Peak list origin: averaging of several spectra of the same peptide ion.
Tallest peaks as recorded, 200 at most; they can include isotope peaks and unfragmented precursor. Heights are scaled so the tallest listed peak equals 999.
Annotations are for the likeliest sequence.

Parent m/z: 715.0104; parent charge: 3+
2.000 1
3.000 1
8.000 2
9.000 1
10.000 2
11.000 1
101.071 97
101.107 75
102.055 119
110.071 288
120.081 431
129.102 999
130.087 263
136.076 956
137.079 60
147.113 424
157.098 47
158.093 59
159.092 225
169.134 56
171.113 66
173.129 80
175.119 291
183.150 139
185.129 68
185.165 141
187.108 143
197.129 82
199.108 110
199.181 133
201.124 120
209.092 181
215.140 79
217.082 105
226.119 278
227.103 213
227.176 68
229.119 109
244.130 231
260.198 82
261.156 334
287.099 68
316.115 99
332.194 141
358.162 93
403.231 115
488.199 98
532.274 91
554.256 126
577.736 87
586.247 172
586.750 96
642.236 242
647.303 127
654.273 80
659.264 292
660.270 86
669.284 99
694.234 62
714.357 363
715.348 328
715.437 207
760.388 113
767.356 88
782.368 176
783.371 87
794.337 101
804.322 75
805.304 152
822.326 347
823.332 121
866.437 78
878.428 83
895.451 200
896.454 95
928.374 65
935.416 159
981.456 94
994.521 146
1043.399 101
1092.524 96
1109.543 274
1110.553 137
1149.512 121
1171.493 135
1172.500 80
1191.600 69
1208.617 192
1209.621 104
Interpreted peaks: 147.113 = y1 | 261.156 = y2 | 332.194 = y3 | 403.231 = y4 | 554.256 = y5 | 669.284 = y6 | 782.368 = y7 | 895.451 = y8 | 994.521 = y9 | 1109.543 = y10 | 1208.617 = y11 | 244.130 = b2 | 488.199 = b4 | 659.264 = b6 | 822.326 = b7 | 935.416 = b8 | 1149.512 = b10 | 129.102 = y1-H2O | 130.087 = y1-NH3 | 878.428 = y8-NH3 | 1092.524 = y10-NH3 | 1191.600 = y11-NH3 | 226.119 = b2-H2O | 227.103 = b2-NH3 | 642.236 = b6-NH3 | 804.322 = b7-H2O | 805.304 = b7-NH3 | 101.107 = a1 | 794.337 = a7 | 199.181 = int(IL-CO) | 201.124 = int(LD-CO) | 227.176 = int(IL) | 229.119 = int(LD) | 287.099 = int(DGN) | 102.055 = imm E | 136.076 = imm Y | 137.079 = imm Y isotope | 660.270 = b6 isotope | 783.371 = y7 isotope | 823.332 = b7 isotope | 896.454 = y8 isotope | 1110.553 = y10 isotope | 1209.621 = y11 isotope
Best candidate: KDEDGNYLVDVILDEAANK with a sodium ion in place of a proton (+21.982 Da); the site is not settled - confident
Protein: 6-phosphogluconate dehydrogenase, decarboxylating (gnd, P00350)

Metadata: The sample originates from Escherichia coli. Fragment ions were generated by HCD.